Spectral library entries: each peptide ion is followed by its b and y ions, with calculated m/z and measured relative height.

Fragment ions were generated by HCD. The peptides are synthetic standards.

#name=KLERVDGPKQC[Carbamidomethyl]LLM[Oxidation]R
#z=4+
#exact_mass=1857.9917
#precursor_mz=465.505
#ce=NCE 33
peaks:
175.1190 <47> (y1)
218.1228 <3> (y3++)
242.1863 <3> (b2)
264.1686 <3> (b4++)
274.6649 <2> (y4++)
322.1544 <27> (y2)
341.8697 <10> (b9+++)
354.6802 <5> (y5++)
384.5559 <12> (b10+++)
399.7271 <7> (b7++)
418.7095 <3> (y6++)
435.2384 <75> (y3)
437.8994 <10> (b11+++)
448.2534 <37> (b8++)
475.5941 <7> (b12+++)
482.7570 <3> (y7++)
496.9306 <5> (y12+++)
512.3009 <58> (b9++)
513.2888 <15> (b13+++)
531.2833 <5> (y8++)
539.9448 <30> (y13+++)
548.3225 <37> (y4)
559.7941 <33> (y9++)
576.3302 <10> (b10++)
577.6395 <100> (y14+++)
656.3455 <8> (b11++)
708.3531 <38> (y5)
712.8876 <3> (b12++)
741.4254 <5> (b6)
798.4468 <8> (b7)
836.4117 <13> (y6)
895.4996 <18> (b8)
$$$$

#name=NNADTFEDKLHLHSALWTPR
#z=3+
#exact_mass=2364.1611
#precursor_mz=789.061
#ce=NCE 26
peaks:
229.0931 <59> (b2)
272.1717 <8> (y2)
300.1302 <32> (b3)
373.2194 <4> (y3)
415.1572 <17> (b4)
484.2591 <22> (y8++)
516.2049 <8> (b5)
540.8011 <8> (y9++)
559.2987 <9> (y4)
609.3306 <14> (y10++)
643.2940 <9> (b11++)
665.8726 <9> (y11++)
672.3828 <10> (y5)
699.8361 <11> (b12++)
729.9200 <20> (y12++)
743.4199 <15> (y6)
768.3655 <18> (b13++)
787.4335 <20> (y13++)
811.8815 <4> (b14++)
830.4519 <32> (y7)
851.9548 <23> (y14++)
903.9421 <3> (b16++)
925.4890 <33> (y15++)
967.5108 <27> (y8)
976.0129 <49> (y16++)
1033.5264 <100> (y17++)
1047.5056 <3> (b18++)
1069.0449 <71> (y18++)
1080.5948 <4> (y9)
1217.6538 <3> (y10)
1285.5808 <3> (b11)
1330.7379 <3> (y11)
1398.6648 <3> (b12)
$$$$

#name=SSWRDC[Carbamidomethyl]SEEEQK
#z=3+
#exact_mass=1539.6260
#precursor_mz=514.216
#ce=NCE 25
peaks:
147.1128 <3> (y1)
175.0713 <19> (b2)
259.1295 <1> (b4++)
275.1714 <3> (y2)
375.1692 <1> (y6++)
396.6583 <2> (b6++)
404.2140 <2> (y3)
440.1743 <1> (b7++)
504.6956 <2> (b8++)
517.2518 <1> (b4)
533.2566 <10> (y4)
569.2169 <1> (b9++)
590.7486 <13> (y9++)
632.2787 <2> (b5)
662.2991 <8> (y5)
683.7883 <100> (y10++)
727.3043 <23> (y11++)
749.3312 <6> (y6)
792.3093 <2> (b6)
879.3414 <2> (b7)
$$$$

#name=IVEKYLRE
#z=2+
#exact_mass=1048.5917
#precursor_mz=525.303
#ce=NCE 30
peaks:
213.1598 <41> (b2)
304.1616 <4> (y2)
342.2024 <6> (b3)
354.7056 <9> (y5++)
417.2456 <10> (y3)
419.2269 <29> (y6++)
451.7766 <8> (b7++)
468.7611 <55> (y7++)
470.2973 <2> (b4)
580.3090 <44> (y4)
708.4039 <40> (y5)
746.4447 <2> (b6)
837.4465 <100> (y6)
936.5149 <17> (y7)
$$$$

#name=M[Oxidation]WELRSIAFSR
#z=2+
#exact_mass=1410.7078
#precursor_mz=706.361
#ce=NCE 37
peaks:
175.1190 <69> (y1)
262.1510 <13> (y2)
334.1220 <11> (b2)
409.2194 <13> (y3)
418.7405 <6> (y7++)
463.1646 <9> (b3)
475.2825 <100> (y8++)
480.2565 <25> (y4)
539.8038 <6> (y9++)
593.3406 <15> (y5)
632.8435 <39> (y10++)
680.3726 <62> (y6)
836.4737 <2> (y7)
1003.5030 <8> (b8)
1150.5714 <2> (b9)
1237.6034 <2> (b10)
$$$$

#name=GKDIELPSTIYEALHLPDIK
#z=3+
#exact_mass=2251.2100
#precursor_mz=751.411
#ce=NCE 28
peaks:
147.1128 <23> (y1)
186.1237 <36> (b2)
260.1969 <100> (y2)
301.1506 <30> (b3)
361.7134 <8> (y6++)
414.2347 <23> (b4)
471.2505 <9> (b9++)
472.2766 <42> (y4)
543.2773 <19> (b5)
585.3607 <15> (y5)
599.8270 <8> (y10++)
656.3614 <43> (b6)
673.8455 <4> (b12++)
706.8928 <2> (y12++)
709.3641 <6> (b13++)
722.4196 <23> (y6)
798.9352 <92> (y14++)
834.4356 <15> (b15++)
835.5036 <11> (y7)
840.4462 <6> (b8)
855.4772 <34> (y15++)
890.9776 <17> (b16++)
919.9985 <32> (y16++)
941.4938 <11> (b9)
976.5406 <15> (y17++)
997.0175 <45> (b18++)
1034.0541 <26> (y18++)
1035.5834 <13> (y9)
1053.5596 <8> (b19++)
1054.5779 <13> (b10)
1198.6466 <23> (y10)
1217.6412 <2> (b11)
1311.7307 <4> (y11)
1412.7784 <2> (y12)
1417.7209 <2> (b13)
1596.8632 <11> (y14)
$$$$

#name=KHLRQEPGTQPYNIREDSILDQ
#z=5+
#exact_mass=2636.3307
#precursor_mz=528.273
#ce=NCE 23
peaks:
147.0764 <63> (y1)
262.1034 <50> (y2)
349.8613 <6> (b9+++)
375.1874 <9> (y3)
379.2452 <3> (b3)
392.5475 <11> (b10+++)
396.7274 <4> (b6++)
424.8984 <4> (b11+++)
473.7645 <13> (b8++)
479.2529 <1> (b12+++)
488.2407 <7> (y8++)
517.2672 <3> (b13+++)
524.2883 <54> (b9++)
544.7828 <11> (y9++)
588.3176 <100> (b10++)
601.8042 <8> (y10++)
688.3521 <7> (b17+++)
717.3628 <84> (b18+++)
731.8622 <48> (y12++)
755.0574 <87> (b19+++)
792.7521 <6> (b20+++)
975.4742 <4> (y8)
1075.5405 <6> (b18++)
1088.5582 <9> (y9)
1202.6012 <3> (y10)
$$$$

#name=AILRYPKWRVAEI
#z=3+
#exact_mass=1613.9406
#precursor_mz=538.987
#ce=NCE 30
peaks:
132.1019 <27> (y1)
185.1284 <12> (b2)
309.1921 <1> (b5++)
357.7185 <1> (b6++)
421.7660 <2> (b7++)
454.3136 <6> (b4)
499.7927 <4> (y8++)
514.8057 <3> (b8++)
581.3244 <1> (y9++)
587.3511 <7> (y5)
592.8562 <7> (b9++)
617.3770 <14> (b5)
642.3904 <4> (b10++)
659.3749 <18> (y10++)
677.9089 <20> (b11++)
715.9170 <100> (y11++)
742.4302 <80> (b12++)
772.4590 <13> (y12++)
773.4304 <35> (y6)
842.5247 <3> (b7)
901.5254 <4> (y7)
998.5782 <2> (y8)
1161.6415 <1> (y9)
$$$$